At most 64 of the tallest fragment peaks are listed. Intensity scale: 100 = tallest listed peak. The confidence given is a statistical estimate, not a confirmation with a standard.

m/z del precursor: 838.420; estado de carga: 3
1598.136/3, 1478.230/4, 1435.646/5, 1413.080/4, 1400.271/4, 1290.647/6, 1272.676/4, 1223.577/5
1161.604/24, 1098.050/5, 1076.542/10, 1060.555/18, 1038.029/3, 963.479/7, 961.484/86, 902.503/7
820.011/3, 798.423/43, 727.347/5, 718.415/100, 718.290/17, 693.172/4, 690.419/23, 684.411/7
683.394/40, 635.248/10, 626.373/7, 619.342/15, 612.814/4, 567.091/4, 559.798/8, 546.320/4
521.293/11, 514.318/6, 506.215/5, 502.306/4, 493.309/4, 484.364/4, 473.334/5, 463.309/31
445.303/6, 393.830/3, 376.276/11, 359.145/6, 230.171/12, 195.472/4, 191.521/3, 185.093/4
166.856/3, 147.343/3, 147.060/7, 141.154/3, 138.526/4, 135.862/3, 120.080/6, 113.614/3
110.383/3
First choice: K(tmt)SC(pam)VPSC(pam)FETVYDGYSK(tmt) - 0.98
Monoisotopic mass: 2512.2384 Da
Intensity explained: 71%
Bond coverage: 14 of 16
Protein match: Ly-6/neurotoxin-like protein 1 (Lynx1, P0DP60)
Protein positions: 62-78
Taxon: Mus musculus
Stretches of unproven order: K1-S2, P5-S6
Fragment matches: 376.276 y1+, 463.309 y2+, 626.373 y3+, 683.394 y4+, 798.423 y5+, 961.484 y6+, 1060.555 y7+, 1161.604 y8+, 1290.647 y9+, 445.303 b2+, 619.342 b3+, 718.415 b4+, 902.503 b6+, 1076.542 b7+, 690.419 a4+, 185.093 internal PS, 635.248 internal PSC(pam)FE, 120.080 imm F, 230.171 cleaved tag

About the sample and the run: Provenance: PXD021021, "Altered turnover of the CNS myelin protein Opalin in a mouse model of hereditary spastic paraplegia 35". Sample: Mus musculus. The sample: material: brain myelin; mixed conditions: wild type and FA2H knockout at 6, 13 and 17 months. The proteins were cleaved with trypsin. Instrument: LTQ Orbitrap Velos. The software merged each recognised isotope cluster into one peak at charge 1.